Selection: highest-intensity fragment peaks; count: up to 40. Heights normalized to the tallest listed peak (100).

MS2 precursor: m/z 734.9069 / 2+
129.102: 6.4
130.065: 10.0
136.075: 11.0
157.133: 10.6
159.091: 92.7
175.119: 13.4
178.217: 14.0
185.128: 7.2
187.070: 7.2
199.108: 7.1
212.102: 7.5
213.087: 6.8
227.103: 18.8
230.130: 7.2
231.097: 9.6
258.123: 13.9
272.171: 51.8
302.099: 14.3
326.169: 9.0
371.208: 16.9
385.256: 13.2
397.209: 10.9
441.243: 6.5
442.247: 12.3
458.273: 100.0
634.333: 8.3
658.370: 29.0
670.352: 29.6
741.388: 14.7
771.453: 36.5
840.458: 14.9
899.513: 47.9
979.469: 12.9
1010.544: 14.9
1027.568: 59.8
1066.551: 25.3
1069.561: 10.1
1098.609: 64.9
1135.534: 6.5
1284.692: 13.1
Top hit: LAWAQQLC[+57.0215]LLPR [0.99]
Modifications: carbamidomethylation on C8 | Formula: C67H109N19O16S | Error: -1.9 ppm | Cleavages seen: 9 of 11 | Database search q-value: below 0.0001 | Protein: Ral GTPase-activating protein subunit beta (RALGAPB, Q86X10) | Protein positions: 985-996 | Organism: Homo sapiens | Measured neutral mass: 1467.799 Da
Fragment assignments:
129.102: 6.4 [?]
130.065: 10.0 [?]
136.075: 11.0 [?]
157.133: 10.6 [a_2]
159.091: 92.7 [immonium W]
175.119: 13.4 [y_1]
178.217: 14.0 [?]
185.128: 7.2 [b_2]
187.070: 7.2 [?]
199.108: 7.1 [?]
212.102: 7.5 [?]
213.087: 6.8 [?]
227.103: 18.8 [?]
230.130: 7.2 [int. AW-CO]
231.097: 9.6 [?]
258.123: 13.9 [int. AW]
272.171: 51.8 [y_2]
302.099: 14.3 [?]
326.169: 9.0 [?]
371.208: 16.9 [b_3]
385.256: 13.2 [y_3]
397.209: 10.9 [?]
441.243: 6.5 [int. AQQL]
442.247: 12.3 [b_4]
458.273: 100.0 [?]
634.333: 8.3 [y_10-NH3^2]
658.370: 29.0 [y_5]
670.352: 29.6 [?]
741.388: 14.7 [?]
771.453: 36.5 [y_6]
840.458: 14.9 [?]
899.513: 47.9 [y_7]
979.469: 12.9 [?]
1010.544: 14.9 [y_8-NH3]
1027.568: 59.8 [y_8]
1066.551: 25.3 [b_9-H2O]
1069.561: 10.1 [?]
1098.609: 64.9 [y_9]
1135.534: 6.5 [?]
1284.692: 13.1 [y_10]

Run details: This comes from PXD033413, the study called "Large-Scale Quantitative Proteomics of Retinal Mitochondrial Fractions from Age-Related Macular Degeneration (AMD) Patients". The sample material stems from Homo sapiens. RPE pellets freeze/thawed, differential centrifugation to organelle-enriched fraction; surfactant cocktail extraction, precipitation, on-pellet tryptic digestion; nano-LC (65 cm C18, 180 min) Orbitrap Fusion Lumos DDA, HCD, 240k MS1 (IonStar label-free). Conditions of this sample: material: retinal pigment epithelium, organelle-enriched fraction; clinical group: early AMD (Minnesota Grading System stage 2). Digestion: trypsin. Mass spectrometer used: Orbitrap Fusion Lumos.